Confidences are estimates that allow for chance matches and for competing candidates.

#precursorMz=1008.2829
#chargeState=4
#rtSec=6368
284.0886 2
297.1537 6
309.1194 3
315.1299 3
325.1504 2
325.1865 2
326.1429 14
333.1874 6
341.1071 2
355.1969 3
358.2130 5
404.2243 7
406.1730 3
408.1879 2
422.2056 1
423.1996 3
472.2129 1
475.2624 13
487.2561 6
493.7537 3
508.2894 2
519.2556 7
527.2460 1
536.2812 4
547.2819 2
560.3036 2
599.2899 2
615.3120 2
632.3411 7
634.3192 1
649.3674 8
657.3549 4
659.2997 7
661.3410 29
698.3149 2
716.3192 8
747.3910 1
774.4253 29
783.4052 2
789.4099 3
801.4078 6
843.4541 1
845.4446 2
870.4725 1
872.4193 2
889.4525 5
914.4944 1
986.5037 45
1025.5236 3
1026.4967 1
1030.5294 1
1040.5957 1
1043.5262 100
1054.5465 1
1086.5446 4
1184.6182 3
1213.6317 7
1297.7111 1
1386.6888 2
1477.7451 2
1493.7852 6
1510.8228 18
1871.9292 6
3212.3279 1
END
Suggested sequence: TKGEQISVANGVLNVPNNPIIPFIEGDGIGPDIWAAASR
Reliability: 0.90
Elemental formula: C180H285N49O56
Calculated monoisotopic mass: 4029.0960 Da
Cleavages seen: 16 of 38
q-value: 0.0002
Taxon: Priestia megaterium
Assigned peaks: internal GEQ 315.13; internal NPI 325.19; internal PNN 326.14; y3 333.19; internal IPF 358.21; y4 404.22; internal PNNP 423.20; y5 475.26; internal PFIE 487.26; y9^2+ 493.75; b5-NH3 527.25; internal PNNPI 536.28; internal PNNPII 649.37; b6 657.35; internal PFIEGD 659.30; y6 661.34; y7 774.43; b8 843.45; y8-NH3 872.42; y8 889.45; b9 914.49; y9 986.50; y10-H2O 1025.52; y10-NH3 1026.50; y10 1043.53; b12 1184.62; y12 1213.63; b13 1297.71; b15-NH3 1493.79; b15 1510.82; y18 1871.93

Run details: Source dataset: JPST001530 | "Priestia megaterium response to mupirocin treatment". Sample species: Priestia megaterium NBRC 15308 = ATCC 14581. The study examines the expression of two isoleucyl-tRNA synthetase genes (ileS1, constitutive; ileS2, stress-induced and conferring mupirocin resistance) in Priestia megaterium. Cells were grown under control conditions and with mupirocin, and their proteomes were analysed. Sample conditions: strain: NBRC 15308 (ATCC 14581). Protein digestion was performed with trypsin. Spectrometer: Q Exactive.